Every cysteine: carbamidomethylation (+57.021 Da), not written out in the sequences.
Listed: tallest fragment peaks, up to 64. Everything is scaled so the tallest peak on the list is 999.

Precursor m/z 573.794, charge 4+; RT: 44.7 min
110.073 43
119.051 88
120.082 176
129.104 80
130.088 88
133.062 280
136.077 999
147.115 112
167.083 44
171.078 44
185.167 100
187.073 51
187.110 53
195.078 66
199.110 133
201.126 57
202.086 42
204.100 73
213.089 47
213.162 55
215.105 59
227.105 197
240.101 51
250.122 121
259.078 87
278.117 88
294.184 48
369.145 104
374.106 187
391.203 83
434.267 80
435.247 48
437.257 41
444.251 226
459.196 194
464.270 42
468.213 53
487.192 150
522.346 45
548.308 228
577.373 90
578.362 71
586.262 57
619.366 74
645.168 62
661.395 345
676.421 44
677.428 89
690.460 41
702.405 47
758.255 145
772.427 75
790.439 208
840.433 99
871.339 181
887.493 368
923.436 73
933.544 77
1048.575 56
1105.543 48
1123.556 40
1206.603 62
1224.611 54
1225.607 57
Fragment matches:
- 147.115: y1 +K
- 434.267: y4 +SSI
- 548.308: y5 +N
- 661.395: y6 +L
- 790.439: y7 +E
- 887.493: y8 +P
- 444.251: y8^2
- 129.104: y1-H2O
- 130.088: y1-NH3
- 772.427: y7-H2O
- 435.247: y8-H2O^2
- 213.089: b2-CH4SO
- 259.078: b2-H2O
- 374.106: b3-H2O
- 487.192: b4-H2O
- 586.262: b5-H2O
- 923.436: b8-H2O
- 1123.556: b10-H2O
- 1224.611: b11-H2O
- 185.167: IV-CO internal
- 199.110: PE-CO internal
- 201.126: LS internal
- 202.086: NS internal
- 213.162: IV internal
- 227.105: PE internal
- 437.257: VVHT internal
- 110.073: H immonium
- 136.077: Y immonium
- 1225.607: b11-H2O M+1
Likeliest peptide: EM(+15.99)DIVVHTLSTYPELNSSIK (90%)
Chemical formula: C100H162N24O35S; Monoisotopic mass: 2291.1355 Da; Observed mass: 2291.147 Da

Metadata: organism=Homo sapiens. The proteins were cleaved with trypsin. Fragment ions were generated by HCD.